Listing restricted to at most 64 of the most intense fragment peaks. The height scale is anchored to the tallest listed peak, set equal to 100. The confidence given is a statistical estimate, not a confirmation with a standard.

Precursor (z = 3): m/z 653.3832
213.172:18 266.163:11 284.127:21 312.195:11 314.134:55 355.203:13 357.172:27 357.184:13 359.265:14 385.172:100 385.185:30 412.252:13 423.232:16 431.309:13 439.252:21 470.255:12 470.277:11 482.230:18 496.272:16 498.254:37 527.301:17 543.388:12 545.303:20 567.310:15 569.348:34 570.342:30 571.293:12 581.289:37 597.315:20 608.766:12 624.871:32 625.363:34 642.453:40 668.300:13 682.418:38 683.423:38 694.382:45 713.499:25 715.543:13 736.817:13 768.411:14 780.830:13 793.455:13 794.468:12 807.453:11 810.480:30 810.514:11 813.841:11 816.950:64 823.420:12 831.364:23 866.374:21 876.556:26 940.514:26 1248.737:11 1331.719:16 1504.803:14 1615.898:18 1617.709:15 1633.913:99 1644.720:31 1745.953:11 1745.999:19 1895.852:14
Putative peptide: IVLPTDAPVLEQITALHK
ID confidence: good
Modified residues: none
Elemental formula: C90H152N22O26
Calculated mass: 1957.1248 Da
Mass error: +1.5 ppm
Share of listed intensity explained: 20%
Bond coverage: 8 of 17
Neutral mass: 1957.128 Da
Ion assignments: 569.348 -> y5, 682.418 -> y6, 810.480 -> y7, 1248.737 -> y11, 624.871 -> y11^2+, 768.411 -> y14^2+, 816.950 -> y15^2+, 1745.999 -> y16, 807.453 -> b8, 266.163 -> y2-18, 793.455 -> y7-17, 1615.898 -> y15-17

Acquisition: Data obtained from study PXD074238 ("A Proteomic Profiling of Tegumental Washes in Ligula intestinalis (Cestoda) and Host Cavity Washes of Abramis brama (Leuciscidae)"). Conditions of this sample: extract: PBS wash with protease inhibitors. Enzymatic digestion was performed using trypsin. Spectra were acquired on timsTOF Pro.